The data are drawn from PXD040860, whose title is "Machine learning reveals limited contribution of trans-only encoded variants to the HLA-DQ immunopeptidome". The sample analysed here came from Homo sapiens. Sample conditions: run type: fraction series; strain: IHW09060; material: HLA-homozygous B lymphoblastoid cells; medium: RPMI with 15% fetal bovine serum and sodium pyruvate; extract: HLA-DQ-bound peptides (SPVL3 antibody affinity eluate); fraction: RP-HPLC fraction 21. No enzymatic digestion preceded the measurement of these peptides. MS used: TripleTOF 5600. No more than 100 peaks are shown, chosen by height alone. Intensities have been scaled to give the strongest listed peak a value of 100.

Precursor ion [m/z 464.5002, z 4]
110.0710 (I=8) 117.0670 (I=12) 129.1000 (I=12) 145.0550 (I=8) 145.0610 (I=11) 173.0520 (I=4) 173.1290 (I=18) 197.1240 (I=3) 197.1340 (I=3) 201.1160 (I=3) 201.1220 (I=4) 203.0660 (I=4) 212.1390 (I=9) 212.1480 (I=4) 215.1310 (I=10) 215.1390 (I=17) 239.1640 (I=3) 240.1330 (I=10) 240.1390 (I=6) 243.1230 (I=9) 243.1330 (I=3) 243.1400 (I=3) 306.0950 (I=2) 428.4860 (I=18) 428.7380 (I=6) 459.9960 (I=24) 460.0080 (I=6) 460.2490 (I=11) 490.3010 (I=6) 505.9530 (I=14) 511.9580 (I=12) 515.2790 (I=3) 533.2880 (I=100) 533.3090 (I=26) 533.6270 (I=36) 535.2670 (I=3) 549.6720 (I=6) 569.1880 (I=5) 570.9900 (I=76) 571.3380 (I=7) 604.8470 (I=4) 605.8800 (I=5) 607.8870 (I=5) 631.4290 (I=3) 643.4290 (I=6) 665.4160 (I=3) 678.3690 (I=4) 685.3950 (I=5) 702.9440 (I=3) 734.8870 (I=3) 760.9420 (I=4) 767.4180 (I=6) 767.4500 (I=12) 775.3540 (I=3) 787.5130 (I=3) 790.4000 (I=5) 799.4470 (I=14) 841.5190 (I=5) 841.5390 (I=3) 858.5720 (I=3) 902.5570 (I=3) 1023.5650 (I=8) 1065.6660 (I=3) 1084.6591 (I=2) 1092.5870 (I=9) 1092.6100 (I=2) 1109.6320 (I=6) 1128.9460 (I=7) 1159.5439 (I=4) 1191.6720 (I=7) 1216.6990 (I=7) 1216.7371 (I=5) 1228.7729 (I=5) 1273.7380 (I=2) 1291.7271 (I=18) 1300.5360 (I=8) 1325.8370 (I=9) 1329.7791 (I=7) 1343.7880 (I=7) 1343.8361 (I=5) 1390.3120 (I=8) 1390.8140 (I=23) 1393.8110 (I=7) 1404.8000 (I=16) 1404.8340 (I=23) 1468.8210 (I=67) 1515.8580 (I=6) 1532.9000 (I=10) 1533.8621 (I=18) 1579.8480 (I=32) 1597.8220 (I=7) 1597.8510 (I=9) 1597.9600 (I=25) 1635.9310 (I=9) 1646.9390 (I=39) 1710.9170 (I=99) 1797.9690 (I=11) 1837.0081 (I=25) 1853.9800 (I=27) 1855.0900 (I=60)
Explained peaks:
mz,ion
306.10,y3
1109.63,y9
604.85,y10++
678.37,y11++
1468.82,y12
1597.85,y13
799.45,y13++
533.29,y13+++
1710.92,y14
570.99,y14+++
428.49,y14++++
1797.97,y15
145.06,b2
173.05,y2-H2O
1092.59,y9-NH3
1191.67,y10-NH3
1533.86,y13-CH4SO
1579.85,y13-H2O
240.13,b3-H2O
1291.73,b11-NH3
1404.80,b12-NH3
1532.90,b13-NH3
1646.94,b14-H2O
117.07,a2
460.00,p-H2O++++
460.25,p-NH3++++
173.13,int SL-CO
201.12,int SL
215.14,int LE-CO
243.13,int LE
110.07,imm. H
428.74,y14++++ 13C
533.63,y13+++ 13C
Assignment: GSLELM[+15.9949]VHRRLLKDDG - confident, 99%
Bond coverage: 8 of 15; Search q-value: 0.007; From protein: Lysosomal alpha-mannosidase (MAN2B1, O00754); Organism: Homo sapiens; Measured neutral mass: 1853.972 Da